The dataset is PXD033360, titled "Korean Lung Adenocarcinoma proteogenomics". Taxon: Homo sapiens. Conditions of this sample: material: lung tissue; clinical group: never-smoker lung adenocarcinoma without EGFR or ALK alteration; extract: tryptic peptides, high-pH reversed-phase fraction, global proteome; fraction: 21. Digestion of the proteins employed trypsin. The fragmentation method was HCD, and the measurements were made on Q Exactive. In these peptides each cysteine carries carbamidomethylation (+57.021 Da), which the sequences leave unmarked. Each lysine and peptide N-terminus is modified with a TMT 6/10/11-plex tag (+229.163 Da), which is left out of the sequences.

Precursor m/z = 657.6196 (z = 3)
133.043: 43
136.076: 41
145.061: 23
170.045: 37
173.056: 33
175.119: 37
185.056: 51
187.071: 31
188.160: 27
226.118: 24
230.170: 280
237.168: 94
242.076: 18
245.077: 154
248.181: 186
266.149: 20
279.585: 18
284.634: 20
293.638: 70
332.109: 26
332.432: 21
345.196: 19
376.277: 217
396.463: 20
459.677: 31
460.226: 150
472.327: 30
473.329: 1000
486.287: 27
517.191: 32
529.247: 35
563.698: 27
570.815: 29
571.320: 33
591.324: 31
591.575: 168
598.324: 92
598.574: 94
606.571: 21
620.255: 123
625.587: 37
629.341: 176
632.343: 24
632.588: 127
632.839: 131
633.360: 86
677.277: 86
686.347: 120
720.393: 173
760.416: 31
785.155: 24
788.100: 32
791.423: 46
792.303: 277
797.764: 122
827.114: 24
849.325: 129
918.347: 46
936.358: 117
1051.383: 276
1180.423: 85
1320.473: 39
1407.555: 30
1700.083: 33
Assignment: DDCGDGSDEASCPK (prob. 0.99)
Modifications: only the fixed ones
Formula: C71[13C]8H125N19[15N]2O33S2
Precursor error: -1.5 ppm
Matched intensity: 61%
Bonds covered: 13 of 13
Source protein: Suppressor of tumorigenicity 14 protein (ST14, Q9Y5Y6)
Protein positions: 548-561
Observed mass: 1969.837 Da
Residues the ladder does not order: none
Marked peaks: 473.329 y2 | 230.170 intact tag | 792.303 b5 | 1051.383 b8 | 376.277 y1 | 720.393 y4 | 245.077 internal DE | 460.226 b2 | 849.325 b6 | 620.255 b3 | 936.358 b7 | 237.168 y2^2 | 633.360 y3 | 677.277 b4 | 1180.423 b9 | 791.423 y5 | 918.347 b7-H2O | 133.043 imm C(cam) | 173.056 internal GD | 332.109 internal SDE | 145.061 internal GS | 345.196 b1